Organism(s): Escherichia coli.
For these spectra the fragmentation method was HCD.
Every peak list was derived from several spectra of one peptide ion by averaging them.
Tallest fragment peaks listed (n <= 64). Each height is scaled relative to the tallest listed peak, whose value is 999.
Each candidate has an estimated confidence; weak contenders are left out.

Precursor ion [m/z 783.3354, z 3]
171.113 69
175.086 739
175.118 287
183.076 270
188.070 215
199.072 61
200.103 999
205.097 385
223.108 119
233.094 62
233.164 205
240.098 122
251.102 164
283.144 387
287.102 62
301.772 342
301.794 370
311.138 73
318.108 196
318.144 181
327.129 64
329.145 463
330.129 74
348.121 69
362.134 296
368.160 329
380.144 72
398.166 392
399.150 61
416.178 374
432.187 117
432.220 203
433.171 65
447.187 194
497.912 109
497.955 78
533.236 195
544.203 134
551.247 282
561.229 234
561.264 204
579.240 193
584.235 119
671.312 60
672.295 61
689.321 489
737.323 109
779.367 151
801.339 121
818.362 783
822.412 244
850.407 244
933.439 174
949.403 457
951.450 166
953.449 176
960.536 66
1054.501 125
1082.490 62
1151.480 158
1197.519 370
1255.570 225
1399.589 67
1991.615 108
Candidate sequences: {"IGEVHDGAATMDW[+15.9949]MEQEQER": "98%"}
Modifications: oxidation on W13 | Formula: C96H146N28O37S2 | Monoisotopic mass: 2346.9845 Da | Backbone bonds with an ion: 12 of 19 | Protein: Elongation factor G (fusA, P0A6M8) | Position in protein: 40-59 | Taxon: Escherichia coli | Residues whose order the peaks leave open: I1-G2, E3-A8, Q18-E19
Assignments: 175.118: y1 | 432.220: y3 | 561.264: y4 | 689.321: y5 | 818.362: y6 | 949.403: y7 | 1151.480: y8 | 171.113: b2 | 779.367: b8 | 850.407: b9 | 951.450: b10 | 1082.490: b11 | 1197.519: b12 | 1399.589: b13 | 671.312: y5-H2O | 672.295: y5-NH3 | 801.339: y6-NH3 | 933.439: b10-H2O | 822.412: a9 | 1054.501: a11 | 200.103: GAA internal | 348.121: TMD internal